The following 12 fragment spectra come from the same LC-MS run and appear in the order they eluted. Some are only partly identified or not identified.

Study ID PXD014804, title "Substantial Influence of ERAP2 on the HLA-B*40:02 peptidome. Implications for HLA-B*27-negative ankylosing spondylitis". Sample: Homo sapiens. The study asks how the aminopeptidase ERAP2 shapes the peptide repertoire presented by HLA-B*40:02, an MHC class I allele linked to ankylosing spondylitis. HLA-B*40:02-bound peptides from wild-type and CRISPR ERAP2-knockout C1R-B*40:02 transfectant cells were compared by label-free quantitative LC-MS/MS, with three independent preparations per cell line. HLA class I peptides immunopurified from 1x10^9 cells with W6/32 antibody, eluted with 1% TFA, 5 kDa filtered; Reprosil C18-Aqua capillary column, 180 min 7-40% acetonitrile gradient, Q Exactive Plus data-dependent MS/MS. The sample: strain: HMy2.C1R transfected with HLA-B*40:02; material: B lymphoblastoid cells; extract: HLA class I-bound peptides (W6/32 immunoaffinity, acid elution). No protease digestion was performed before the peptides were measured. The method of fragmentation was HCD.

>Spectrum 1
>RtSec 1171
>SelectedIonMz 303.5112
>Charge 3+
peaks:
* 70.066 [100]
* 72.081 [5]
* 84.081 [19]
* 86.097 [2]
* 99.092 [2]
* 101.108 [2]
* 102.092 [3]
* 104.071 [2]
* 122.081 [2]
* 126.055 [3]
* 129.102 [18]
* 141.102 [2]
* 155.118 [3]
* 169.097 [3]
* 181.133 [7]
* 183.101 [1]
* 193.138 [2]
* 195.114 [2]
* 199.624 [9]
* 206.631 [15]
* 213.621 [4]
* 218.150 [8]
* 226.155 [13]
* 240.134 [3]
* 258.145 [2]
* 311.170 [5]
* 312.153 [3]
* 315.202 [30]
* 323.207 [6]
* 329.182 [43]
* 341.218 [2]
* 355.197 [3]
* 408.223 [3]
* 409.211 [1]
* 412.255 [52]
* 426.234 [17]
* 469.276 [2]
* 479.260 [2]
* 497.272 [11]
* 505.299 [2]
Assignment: KEAPAPPKA
Posterior probability: 0.99
Annotation: immonium P at 70.066, immonium K-NH3 at 84.081, a1 at 101.108, AP-CO internal at 141.102, AP internal at 169.097, PP internal at 195.114, y4^2 at 206.631, b4^2 at 213.621, y2 at 218.150, PK internal at 226.155, b2-H2O at 240.134, b2 at 258.145, b3-H2O at 311.170, b3-NH3 at 312.153, y3 at 315.202, PPK internal at 323.207, b3 at 329.182, b4-H2O at 408.223, b4-NH3 at 409.211, y4 at 412.255, b4 at 426.234, a5 at 469.276, b5-H2O at 479.260, b5 at 497.272

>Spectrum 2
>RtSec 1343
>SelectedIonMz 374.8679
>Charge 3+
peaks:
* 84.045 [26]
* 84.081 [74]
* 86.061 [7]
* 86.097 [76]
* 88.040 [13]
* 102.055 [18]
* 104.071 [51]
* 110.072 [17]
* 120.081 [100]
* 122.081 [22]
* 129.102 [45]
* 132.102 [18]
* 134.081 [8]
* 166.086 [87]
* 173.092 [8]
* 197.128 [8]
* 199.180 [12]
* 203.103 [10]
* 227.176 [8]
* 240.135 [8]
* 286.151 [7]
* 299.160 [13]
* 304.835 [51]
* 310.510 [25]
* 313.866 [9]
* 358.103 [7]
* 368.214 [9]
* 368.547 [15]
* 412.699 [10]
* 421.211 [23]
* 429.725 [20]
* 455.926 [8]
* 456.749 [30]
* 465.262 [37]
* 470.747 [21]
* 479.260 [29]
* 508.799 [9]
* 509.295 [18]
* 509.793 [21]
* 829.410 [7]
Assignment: KERDKSNVF
Posterior probability: 0.90
Annotation: immonium E-H2O at 84.045, immonium K-NH3 at 84.081, immonium D at 88.040, immonium E at 102.055, immonium F at 120.081, y1 at 166.086, b2-H2O at 240.135, b7-NH3^2 at 421.211, b7^2 at 429.725, b8-NH3^2 at 470.747, b8^2 at 479.260

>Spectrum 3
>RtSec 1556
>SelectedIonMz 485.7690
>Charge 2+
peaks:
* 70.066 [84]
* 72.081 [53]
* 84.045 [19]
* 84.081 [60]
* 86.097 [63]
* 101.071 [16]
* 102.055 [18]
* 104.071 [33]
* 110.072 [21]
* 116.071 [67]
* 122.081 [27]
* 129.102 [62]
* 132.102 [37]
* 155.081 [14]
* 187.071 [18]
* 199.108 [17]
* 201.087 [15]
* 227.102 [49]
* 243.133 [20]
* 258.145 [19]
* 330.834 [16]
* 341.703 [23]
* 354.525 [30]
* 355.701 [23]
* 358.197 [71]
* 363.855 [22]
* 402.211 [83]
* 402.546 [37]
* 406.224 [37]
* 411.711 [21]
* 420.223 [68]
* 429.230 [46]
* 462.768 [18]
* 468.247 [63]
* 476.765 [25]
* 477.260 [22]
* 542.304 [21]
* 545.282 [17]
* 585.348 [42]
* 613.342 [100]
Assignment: REKQAPEL
Posterior probability: 0.95
Annotation: immonium P at 70.066, immonium E-H2O at 84.045, immonium K-NH3 at 84.081, immonium L/I at 86.097, immonium Q at 101.071, immonium E at 102.055, y1 at 132.102, PE-CO internal at 199.108, PE internal at 227.102, y2-H2O at 243.133, EK internal at 258.145, b6^2 at 355.701, y3 at 358.197, b7-NH3^2 at 411.711, b7^2 at 420.223, y4 at 429.230, p-H2O^2 at 476.765, p-NH3^2 at 477.260, b4 at 542.304, a5 at 585.348, b5 at 613.342

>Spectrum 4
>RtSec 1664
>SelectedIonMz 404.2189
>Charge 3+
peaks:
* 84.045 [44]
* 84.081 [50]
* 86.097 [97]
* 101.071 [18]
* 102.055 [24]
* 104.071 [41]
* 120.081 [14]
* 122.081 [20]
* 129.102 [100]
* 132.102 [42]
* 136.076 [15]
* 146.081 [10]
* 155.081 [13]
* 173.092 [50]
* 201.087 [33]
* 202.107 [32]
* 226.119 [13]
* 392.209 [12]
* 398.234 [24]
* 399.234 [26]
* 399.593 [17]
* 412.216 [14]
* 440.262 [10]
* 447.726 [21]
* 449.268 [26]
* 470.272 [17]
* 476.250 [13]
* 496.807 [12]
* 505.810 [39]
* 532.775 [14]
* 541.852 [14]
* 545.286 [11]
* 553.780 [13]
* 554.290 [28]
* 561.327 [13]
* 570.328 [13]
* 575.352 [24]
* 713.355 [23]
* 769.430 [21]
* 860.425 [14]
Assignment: KEKDPQPQQL
Posterior probability: 0.90
Annotation: immonium E-H2O at 84.045, immonium K-NH3 at 84.081, immonium L/I at 86.097, immonium Q at 101.071, immonium E at 102.055, y1 at 132.102, b7^2 at 412.216, b8^2 at 476.250, y9-H2O^2 at 532.775

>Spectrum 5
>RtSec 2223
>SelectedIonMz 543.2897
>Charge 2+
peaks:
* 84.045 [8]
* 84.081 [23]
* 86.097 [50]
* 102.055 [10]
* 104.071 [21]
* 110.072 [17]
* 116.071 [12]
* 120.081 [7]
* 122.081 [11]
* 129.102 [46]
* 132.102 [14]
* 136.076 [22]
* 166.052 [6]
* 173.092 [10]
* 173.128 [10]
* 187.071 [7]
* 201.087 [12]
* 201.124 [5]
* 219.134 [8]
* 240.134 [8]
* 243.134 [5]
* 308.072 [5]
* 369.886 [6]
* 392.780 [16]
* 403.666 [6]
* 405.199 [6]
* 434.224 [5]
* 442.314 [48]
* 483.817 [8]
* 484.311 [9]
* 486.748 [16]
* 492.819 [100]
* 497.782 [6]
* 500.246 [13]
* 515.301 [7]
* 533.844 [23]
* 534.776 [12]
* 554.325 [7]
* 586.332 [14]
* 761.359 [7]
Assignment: RDLDNPRSL
Posterior probability: 0.90
Annotation: immonium L/I at 86.097, y1 at 132.102, y2-H2O at 201.124, y2 at 219.134, b7^2 at 434.224, b4 at 500.246, p-NH3^2 at 534.776, y5 at 586.332

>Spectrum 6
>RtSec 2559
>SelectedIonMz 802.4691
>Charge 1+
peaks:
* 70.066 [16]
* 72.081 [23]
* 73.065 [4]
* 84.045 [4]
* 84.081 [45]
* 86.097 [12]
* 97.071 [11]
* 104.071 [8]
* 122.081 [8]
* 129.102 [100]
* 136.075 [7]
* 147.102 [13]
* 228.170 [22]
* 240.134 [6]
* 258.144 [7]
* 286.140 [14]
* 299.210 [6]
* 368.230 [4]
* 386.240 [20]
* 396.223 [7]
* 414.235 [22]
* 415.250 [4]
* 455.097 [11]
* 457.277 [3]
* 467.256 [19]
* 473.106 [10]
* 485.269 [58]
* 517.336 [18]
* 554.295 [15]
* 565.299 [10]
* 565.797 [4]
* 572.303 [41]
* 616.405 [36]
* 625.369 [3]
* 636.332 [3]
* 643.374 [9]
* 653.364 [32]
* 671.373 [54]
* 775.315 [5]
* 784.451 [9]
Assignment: ADVKASVL
Posterior probability: 0.99
Annotation: immonium V at 72.081, immonium K-NH3 at 84.081, immonium L/I at 86.097, VK internal at 228.170, a3 at 258.144, b3 at 286.140, VKA internal at 299.210, a4 at 386.240, b4-H2O at 396.223, b4 at 414.235, a5 at 457.277, b5-H2O at 467.256, b5 at 485.269, y5 at 517.336, b6-H2O at 554.295, b6 at 572.303, y6 at 616.405, a7 at 643.374, b7-H2O at 653.364, b7 at 671.373, p-H2O at 784.451

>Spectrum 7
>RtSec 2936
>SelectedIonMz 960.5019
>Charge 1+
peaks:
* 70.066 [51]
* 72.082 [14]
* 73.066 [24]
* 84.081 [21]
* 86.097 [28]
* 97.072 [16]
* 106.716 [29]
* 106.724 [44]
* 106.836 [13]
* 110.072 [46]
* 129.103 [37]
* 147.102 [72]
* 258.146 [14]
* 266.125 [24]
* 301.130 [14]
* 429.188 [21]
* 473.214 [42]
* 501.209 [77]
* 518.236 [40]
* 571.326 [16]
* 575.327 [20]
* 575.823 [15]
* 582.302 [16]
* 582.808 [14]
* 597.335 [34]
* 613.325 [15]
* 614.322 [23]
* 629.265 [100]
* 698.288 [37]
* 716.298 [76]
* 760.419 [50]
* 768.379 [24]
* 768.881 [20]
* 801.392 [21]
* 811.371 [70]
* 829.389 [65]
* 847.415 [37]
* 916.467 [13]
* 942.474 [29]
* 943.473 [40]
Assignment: AETIREEL
Posterior probability: 0.75
Lower-ranked matches: AETIREEI 0.15
The sequence fits with Ile and with Leu.
Annotation, assuming the first: immonium L/I at 86.097, b5 at 571.326, y6 at 760.419, b7 at 829.389, p-H2O at 942.474, p-NH3 at 943.473

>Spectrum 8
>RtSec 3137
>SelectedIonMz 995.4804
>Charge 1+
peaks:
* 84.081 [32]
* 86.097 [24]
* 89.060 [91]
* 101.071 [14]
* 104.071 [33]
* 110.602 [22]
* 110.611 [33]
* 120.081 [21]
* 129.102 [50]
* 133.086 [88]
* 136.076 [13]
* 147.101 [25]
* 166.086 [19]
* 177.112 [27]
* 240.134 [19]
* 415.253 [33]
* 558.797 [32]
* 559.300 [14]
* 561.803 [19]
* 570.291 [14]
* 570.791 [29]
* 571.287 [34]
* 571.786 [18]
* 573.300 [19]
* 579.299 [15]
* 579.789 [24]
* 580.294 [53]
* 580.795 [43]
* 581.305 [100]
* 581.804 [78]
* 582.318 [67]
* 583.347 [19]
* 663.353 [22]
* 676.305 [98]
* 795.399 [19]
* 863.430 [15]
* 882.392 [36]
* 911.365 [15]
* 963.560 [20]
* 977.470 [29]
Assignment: AERFGDTSL
Posterior probability: 0.85
Lower-ranked matches: AERTMSVTT 0.05
Another sequence also explains some of the peaks.
Annotation, assuming the first: immonium L/I at 86.097, immonium F at 120.081, b6 at 676.305, y7 at 795.399, p-H2O at 977.470

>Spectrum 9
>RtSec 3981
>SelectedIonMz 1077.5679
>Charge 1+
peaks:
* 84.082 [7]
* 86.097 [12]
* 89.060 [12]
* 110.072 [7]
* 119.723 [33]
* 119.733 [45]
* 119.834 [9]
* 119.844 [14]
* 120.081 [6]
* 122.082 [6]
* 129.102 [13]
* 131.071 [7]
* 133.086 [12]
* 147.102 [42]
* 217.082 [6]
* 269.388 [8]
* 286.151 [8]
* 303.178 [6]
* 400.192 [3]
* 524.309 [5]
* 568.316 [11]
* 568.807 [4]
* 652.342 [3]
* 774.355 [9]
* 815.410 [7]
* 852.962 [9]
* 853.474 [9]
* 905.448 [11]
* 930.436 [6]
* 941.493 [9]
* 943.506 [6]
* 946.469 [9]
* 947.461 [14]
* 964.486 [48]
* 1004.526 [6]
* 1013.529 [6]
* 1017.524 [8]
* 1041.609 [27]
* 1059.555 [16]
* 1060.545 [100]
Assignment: RENVGIYNL
Posterior probability: 0.90
Annotation: immonium L/I at 86.097, b2 at 286.151, b3 at 400.192, b6-NH3 at 652.342, b7-NH3 at 815.410, b8 at 946.469, p-H2O at 1059.555, p-NH3 at 1060.545

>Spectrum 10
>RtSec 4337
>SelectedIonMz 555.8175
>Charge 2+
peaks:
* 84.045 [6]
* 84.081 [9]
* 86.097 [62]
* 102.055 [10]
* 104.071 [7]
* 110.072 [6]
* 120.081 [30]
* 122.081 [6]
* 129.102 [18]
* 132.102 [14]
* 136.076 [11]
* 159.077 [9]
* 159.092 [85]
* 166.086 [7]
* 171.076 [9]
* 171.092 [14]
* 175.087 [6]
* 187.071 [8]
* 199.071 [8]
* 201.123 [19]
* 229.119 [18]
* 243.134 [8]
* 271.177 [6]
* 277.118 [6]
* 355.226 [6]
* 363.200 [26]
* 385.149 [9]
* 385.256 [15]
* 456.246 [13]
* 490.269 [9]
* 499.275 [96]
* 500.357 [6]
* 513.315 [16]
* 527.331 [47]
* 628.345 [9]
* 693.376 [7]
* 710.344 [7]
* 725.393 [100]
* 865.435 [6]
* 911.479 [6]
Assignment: (pyro)-QERDVVIRL
Posterior probability: 0.90
Annotation: a1 at 84.045, immonium L/I at 86.097, immonium E at 102.055, y1 at 132.102, y2-NH3 at 271.177, b8^2 at 490.269, y4 at 500.357, b6 at 710.344

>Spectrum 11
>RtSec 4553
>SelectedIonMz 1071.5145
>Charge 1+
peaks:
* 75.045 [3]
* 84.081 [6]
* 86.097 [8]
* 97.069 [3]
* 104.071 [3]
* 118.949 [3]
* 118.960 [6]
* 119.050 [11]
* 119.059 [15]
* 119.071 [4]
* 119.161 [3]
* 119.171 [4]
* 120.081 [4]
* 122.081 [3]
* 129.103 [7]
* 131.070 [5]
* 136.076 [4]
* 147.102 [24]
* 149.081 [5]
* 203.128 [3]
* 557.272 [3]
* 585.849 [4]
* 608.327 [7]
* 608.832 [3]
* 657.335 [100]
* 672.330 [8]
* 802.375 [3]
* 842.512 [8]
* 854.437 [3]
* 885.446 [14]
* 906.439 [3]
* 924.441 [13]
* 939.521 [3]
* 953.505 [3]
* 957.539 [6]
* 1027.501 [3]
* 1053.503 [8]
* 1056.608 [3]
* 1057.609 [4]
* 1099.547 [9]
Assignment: GEIDTRFSF
Posterior probability: 0.99
Annotation: immonium L/I at 86.097, immonium F at 120.081, y5 at 657.335, b6 at 672.330, b7-NH3 at 802.375, y7 at 885.446, b8 at 906.439, p-H2O at 1053.503

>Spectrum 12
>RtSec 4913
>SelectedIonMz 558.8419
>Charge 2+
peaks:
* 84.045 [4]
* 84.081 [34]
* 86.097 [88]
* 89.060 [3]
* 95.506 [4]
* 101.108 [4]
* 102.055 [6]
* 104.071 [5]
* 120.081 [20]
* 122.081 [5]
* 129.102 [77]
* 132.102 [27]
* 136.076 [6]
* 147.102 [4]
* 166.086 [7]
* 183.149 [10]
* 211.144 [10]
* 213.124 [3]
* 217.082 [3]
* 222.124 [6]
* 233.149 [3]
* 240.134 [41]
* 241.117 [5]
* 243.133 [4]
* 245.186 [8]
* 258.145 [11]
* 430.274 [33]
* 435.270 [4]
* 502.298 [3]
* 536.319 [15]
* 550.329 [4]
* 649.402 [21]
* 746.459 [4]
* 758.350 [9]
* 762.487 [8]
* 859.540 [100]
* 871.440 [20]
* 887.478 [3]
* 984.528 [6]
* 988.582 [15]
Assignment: KEPLLTFRL
Posterior probability: 0.99
Annotation: immonium E-H2O at 84.045, immonium K-NH3 at 84.081, immonium L/I at 86.097, a1 at 101.108, immonium E at 102.055, immonium F at 120.081, y1 at 132.102, PL-CO internal at 183.149, PL internal at 211.144, b2-H2O at 240.134, b2-NH3 at 241.117, b2 at 258.145, y7^2 at 430.274, y3 at 435.270, y4 at 536.319, p-NH3^2 at 550.329, y5 at 649.402, y6 at 762.487, y7 at 859.540, y8 at 988.582